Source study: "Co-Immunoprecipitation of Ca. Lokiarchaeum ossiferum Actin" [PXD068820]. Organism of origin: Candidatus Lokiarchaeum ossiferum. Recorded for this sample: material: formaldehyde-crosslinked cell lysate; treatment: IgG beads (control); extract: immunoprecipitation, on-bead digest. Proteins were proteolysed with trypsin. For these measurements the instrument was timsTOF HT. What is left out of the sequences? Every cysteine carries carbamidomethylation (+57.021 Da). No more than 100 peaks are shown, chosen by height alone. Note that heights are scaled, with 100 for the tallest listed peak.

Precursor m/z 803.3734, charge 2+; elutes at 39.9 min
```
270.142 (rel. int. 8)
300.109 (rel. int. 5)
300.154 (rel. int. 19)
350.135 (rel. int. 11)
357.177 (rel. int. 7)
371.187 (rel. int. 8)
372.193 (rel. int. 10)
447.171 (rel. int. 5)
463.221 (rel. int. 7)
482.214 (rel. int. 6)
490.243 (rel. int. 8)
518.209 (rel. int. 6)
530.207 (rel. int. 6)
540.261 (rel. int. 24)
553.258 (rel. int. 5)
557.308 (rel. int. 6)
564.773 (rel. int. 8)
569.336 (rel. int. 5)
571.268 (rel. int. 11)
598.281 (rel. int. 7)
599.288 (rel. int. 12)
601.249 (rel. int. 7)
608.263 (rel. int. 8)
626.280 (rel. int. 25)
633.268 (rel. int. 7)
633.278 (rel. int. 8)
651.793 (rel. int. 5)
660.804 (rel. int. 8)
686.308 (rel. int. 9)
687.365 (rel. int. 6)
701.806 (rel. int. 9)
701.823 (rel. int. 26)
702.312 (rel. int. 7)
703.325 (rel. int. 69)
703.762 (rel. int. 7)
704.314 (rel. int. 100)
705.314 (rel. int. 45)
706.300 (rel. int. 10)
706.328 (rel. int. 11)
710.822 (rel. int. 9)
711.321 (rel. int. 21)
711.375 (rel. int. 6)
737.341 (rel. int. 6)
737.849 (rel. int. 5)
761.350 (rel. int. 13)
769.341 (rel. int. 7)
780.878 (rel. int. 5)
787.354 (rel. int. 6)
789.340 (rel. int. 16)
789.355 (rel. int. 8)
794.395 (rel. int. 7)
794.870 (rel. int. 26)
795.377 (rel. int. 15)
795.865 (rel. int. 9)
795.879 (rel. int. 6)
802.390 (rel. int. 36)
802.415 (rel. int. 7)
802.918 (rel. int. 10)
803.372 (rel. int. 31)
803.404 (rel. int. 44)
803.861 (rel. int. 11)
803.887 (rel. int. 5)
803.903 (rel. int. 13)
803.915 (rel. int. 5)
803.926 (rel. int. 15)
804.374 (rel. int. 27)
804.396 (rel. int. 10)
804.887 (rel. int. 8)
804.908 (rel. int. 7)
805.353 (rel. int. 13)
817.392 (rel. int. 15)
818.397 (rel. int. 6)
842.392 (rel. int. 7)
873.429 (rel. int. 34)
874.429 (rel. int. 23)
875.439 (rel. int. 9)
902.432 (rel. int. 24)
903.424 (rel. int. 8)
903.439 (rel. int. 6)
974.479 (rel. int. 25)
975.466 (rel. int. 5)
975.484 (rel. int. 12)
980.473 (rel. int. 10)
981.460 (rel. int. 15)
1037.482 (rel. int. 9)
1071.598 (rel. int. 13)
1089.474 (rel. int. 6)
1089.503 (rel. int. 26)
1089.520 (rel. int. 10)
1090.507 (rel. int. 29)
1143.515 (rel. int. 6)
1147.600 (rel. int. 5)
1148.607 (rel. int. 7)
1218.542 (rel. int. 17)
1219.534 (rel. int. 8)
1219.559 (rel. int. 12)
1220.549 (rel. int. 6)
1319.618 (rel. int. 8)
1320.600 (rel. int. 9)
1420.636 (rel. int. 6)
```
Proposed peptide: IGEYYYIPTKDED [90%]
PTMs: none | Precursor error: +4.7 ppm | Explained intensity: 34% | Bonds covered: 5 of 12 | From protein: Vitamin B12 import ATP-binding protein BtuD (NEF87_002720, A0ABY6HSE9) | Protein positions: 591-603 | Residues the ladder does not order: I1-E3, P8-D13
Fragment matches:
300.154: b3
350.135: internal GEY
463.221: b4
482.214: y8-NH3++
608.263: b5-H2O
626.280: b5
686.308: y6-H2O
704.314: y6
705.314: y6 13C
761.350: a6
789.340: b6
794.870: precursor-NH3++
795.377: precursor-NH3++ 13C
795.879: precursor-NH3++ 13C2
803.372: precursor++
817.392: y7
818.397: y7 13C
874.429: a7
875.439: a7 13C
902.432: b7
903.439: b7 13C
980.473: y8
981.460: b8-H2O
1143.515: y9